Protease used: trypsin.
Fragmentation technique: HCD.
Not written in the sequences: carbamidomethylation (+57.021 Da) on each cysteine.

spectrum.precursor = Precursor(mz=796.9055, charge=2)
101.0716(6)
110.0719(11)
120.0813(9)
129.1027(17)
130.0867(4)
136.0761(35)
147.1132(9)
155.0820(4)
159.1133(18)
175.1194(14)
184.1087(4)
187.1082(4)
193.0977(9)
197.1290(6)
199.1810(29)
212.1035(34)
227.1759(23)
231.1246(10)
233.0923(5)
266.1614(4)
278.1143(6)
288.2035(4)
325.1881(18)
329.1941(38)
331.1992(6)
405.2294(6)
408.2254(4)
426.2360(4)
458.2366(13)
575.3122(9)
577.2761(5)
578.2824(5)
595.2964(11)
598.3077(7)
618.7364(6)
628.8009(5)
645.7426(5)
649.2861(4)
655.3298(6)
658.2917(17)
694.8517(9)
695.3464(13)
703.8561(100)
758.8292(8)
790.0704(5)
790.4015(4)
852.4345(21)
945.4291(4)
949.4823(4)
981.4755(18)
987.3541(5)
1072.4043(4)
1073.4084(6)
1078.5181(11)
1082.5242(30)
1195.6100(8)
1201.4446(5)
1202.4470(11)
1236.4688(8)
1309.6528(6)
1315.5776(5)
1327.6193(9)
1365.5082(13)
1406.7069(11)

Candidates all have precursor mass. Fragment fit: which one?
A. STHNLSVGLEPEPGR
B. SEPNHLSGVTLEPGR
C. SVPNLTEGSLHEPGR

C, sequence SVPNLTEGSLHEPGR.

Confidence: almost certain, 99%
Annotation: 110.07 -> imm. H, 155.08 -> internal PG, 159.11 -> a2, 175.12 -> y1, 184.11 -> internal PN-CO, 187.11 -> b2, 197.13 -> internal VP, 212.10 -> internal PN, 325.19 -> internal PNL, 329.19 -> y3, 426.24 -> internal PNLT, 458.24 -> y4, 595.30 -> y5, 598.31 -> y11²⁺, 655.33 -> y12²⁺, 694.85 -> y13-H2O²⁺, 695.35 -> y13-NH3²⁺, 703.86 -> y13²⁺, 852.43 -> y8, 981.48 -> y9, 1082.52 -> y10, 1195.61 -> y11, 1309.65 -> y12, 1406.71 -> y13